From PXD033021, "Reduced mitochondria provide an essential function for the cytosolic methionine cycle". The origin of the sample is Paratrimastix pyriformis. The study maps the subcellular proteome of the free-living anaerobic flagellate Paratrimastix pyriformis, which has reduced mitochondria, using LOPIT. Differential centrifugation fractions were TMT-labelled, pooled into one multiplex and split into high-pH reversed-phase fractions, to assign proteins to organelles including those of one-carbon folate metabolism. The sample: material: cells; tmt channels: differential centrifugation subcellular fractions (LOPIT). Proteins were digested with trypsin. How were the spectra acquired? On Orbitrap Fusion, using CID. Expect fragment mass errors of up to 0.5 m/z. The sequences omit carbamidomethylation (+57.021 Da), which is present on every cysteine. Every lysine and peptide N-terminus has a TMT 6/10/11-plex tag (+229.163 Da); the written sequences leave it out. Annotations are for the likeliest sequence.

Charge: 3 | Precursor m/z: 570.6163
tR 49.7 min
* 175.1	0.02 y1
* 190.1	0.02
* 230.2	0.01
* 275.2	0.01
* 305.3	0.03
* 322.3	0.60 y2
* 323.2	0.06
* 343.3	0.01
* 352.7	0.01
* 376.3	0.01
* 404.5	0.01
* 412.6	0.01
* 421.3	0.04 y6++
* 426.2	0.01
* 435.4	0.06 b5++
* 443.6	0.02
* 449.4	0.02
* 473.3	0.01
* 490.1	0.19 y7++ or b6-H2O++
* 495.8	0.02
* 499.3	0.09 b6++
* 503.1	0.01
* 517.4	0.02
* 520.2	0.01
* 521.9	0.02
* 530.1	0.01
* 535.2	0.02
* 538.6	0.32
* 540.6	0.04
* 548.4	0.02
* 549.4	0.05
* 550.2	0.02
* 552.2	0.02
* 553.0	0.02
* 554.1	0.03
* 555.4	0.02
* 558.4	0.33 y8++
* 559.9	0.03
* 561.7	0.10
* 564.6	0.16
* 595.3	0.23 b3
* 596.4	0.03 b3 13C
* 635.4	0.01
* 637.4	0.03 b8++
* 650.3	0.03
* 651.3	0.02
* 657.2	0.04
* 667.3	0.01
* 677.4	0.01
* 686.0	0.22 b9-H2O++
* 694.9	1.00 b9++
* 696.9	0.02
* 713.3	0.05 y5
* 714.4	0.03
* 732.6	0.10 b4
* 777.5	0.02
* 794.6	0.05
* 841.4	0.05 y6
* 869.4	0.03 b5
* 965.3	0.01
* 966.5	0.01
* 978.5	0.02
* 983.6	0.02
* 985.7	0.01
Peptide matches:
1. LHDHHQFEDFR, high
Chemical formula: C74[13C]4H109N22[15N]O21
Monoisotopic mass: 1708.8273 Da
Share of listed intensity explained: 67%
Protein: Synapsin IIb (PAPYR_168, A0ABQ8UXV6)
Protein positions: 174-184
Neutral mass: 1708.827 Da
Residues the ladder does not order: L1-D3, F7-E8